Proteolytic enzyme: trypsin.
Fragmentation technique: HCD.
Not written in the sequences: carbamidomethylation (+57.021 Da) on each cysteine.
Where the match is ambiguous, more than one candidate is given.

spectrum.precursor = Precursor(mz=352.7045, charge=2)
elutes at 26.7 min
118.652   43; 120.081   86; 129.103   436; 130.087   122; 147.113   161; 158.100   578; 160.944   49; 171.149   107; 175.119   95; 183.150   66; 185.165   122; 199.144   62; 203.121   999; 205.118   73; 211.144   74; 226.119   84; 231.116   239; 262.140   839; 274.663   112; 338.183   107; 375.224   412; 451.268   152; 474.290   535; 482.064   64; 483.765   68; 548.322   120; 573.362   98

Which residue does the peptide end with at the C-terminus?
Lysine, i.e. K.

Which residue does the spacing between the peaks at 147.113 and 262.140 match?
A gap of 115.027 fits aspartate (D), residue mass 115.027.

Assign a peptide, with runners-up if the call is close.
MVVLDK, very strong, 99%

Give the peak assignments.
y1-H2O at 129.103; y1-NH3 at 130.087; y1 at 147.113; int(VV-CO) at 171.149; int(VV) at 199.144; a2 at 203.121; b2 at 231.116; y2 at 262.140; y3 at 375.224; y4 at 474.290; y5 at 573.362

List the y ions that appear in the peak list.
y1, y2, y3, y4 and y5.

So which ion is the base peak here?
The ion observed at m/z 203.121 is a2. It represents the first 2 residues (MV), charge 1+, minus CO.

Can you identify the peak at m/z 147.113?
m/z 147.113 is identified as y1, representing the last residue (K), charge 1+.